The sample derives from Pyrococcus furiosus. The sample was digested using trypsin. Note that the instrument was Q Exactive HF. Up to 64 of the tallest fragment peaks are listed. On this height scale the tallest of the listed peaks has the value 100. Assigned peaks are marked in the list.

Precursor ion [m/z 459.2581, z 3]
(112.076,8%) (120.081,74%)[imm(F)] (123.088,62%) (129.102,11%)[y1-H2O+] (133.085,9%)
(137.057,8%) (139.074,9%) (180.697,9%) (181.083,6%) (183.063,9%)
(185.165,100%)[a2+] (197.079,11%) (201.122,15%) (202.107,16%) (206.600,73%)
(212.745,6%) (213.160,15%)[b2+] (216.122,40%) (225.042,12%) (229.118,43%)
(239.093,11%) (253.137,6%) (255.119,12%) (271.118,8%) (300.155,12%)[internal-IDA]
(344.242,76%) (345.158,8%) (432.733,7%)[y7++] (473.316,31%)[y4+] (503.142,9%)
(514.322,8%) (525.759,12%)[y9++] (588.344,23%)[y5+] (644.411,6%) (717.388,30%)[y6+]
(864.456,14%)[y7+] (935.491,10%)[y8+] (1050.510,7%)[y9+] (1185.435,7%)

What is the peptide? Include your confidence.
LVIDAFEDLGRK
Confidence in the match: near certain

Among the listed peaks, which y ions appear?
y4, y5, y6, y7, y8 and y9.